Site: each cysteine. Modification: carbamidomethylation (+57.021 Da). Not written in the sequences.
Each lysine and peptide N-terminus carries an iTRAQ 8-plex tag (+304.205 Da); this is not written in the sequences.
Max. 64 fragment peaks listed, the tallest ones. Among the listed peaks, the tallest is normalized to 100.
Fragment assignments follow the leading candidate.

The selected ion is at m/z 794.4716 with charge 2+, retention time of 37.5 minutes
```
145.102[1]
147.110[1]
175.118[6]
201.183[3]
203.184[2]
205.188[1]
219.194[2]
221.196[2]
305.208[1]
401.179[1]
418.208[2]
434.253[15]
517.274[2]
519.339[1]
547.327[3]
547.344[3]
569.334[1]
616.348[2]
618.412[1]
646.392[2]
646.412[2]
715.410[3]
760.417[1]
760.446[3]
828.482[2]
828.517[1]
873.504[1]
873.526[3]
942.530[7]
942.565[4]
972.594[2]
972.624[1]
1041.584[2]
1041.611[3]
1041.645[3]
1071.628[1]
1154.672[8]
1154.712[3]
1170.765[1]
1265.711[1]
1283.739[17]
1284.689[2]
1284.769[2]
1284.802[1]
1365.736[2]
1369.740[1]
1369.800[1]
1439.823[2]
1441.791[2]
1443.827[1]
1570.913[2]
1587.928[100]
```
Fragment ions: 1587.928 precursor+, 434.253 b1+, 1154.672 y11+, 942.530 y9+, 175.118 y1+, 547.344 b2+, 873.526 b5+, 760.446 b4+, 715.410 y7+, 1041.611 y10+, 517.274 y5+, 418.208 y4+, 646.412 b3+, 972.594 b6+, 616.348 y6+, 828.482 y8+, 305.208 cleaved tag, 519.339 a2+, 401.179 y4-NH3+, 569.334 y11-NH3++, 618.412 a3+
Putative IDs:
* ELVNLVVVAGDR [near certain, 99%]
Mods: only the fixed ones
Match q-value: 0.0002

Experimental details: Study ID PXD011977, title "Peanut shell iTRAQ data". The biological material was derived from Arachis hypogaea. The sample: run type: fraction series; material: shell; extract: high-pH reversed-phase peptide fraction; itraq channels: mixed treatment conditions. The digesting enzyme was trypsin. Instrument | TripleTOF 5600.